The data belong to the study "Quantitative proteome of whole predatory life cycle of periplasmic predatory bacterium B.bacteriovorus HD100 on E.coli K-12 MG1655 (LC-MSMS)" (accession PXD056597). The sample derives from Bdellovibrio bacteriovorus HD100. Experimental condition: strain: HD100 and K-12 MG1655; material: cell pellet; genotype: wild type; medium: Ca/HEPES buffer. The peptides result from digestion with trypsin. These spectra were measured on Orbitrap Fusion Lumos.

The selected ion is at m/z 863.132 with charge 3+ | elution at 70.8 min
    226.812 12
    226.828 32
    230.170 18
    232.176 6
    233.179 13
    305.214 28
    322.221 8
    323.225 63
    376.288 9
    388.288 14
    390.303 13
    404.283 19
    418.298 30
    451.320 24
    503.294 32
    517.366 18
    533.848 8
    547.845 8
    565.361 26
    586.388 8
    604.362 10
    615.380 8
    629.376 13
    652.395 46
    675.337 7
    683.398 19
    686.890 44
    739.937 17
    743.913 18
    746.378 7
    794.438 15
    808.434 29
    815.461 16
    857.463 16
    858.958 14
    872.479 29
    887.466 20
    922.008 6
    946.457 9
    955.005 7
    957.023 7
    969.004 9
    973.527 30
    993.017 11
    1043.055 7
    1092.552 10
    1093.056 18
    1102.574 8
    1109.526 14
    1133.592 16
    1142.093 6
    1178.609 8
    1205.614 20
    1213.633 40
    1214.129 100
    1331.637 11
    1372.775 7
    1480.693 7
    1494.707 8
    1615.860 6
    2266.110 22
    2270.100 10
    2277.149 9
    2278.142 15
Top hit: [TMTpro]-VAEAK[TMTpro]EEIYEAAGDQTVR (prob. 99%)
PTMs: a TMTpro tag on the N-terminus and a TMTpro tag on K5
Theoretical neutral mass: 2586.3786 Da
Share of listed intensity explained: 21%
Cleavages seen: 9 of 17
Protein: UDP-N-acetylmuramoyl-tripeptide--D-alanyl-D-alanine ligase (murF, Q6MIF5)
Position in protein: 205-222
Taxon: Bdellovibrio bacteriovorus
Order taken from the database: A2-E3, A4-K5, E10-A11, G13-D14, Q15-R18
Assignments: intact tag at 305.214 | a1 at 376.288 | b1 at 404.283 | y4 at 503.294 | b3 at 604.362 | y6 at 675.337 | b7^2+ at 683.398 | b8^2+ at 739.937 | y7 at 746.378 | p-17^3+ at 857.463 | y9 at 946.457 | b12^2+ at 957.023 | b14^2+ at 1043.055 | y17^2+ at 1092.552 | y17^2+ isotope at 1093.056 | y10 at 1109.526 | y13 at 1480.693